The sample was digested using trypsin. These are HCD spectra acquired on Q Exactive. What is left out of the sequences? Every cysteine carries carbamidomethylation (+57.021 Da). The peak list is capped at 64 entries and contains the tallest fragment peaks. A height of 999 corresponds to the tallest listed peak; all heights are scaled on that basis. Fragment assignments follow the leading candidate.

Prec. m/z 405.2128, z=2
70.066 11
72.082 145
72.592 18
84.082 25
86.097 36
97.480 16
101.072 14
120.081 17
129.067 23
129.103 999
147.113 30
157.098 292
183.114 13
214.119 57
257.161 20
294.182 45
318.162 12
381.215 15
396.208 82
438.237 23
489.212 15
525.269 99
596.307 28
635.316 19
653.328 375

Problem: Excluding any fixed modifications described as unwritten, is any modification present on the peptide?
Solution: The answer is no.

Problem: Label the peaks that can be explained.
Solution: 147.113 y1 | 294.182 y2 | 381.215 y3 | 438.237 y4 | 525.269 y5 | 596.307 y6 | 653.328 y7 | 157.098 b2 | 214.119 b3 | 635.316 y7-H2O | 318.162 y7-H2O++ | 129.103 a2 | 396.208 precursor-H2O++ | 101.072 internal GA-CO | 129.067 internal GA | 72.082 imm V | 84.082 imm K-NH3 | 120.081 imm F

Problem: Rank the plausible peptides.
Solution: GVGASGSFK
Reliability: 0.99

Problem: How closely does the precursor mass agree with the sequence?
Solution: theoretical_mz=405.2112; error=+3.9 ppm.

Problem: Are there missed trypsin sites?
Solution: Zero.

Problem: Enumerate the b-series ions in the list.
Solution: b2 and b3.

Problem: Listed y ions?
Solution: y1, y2, y3, y4, y5, y6 and y7.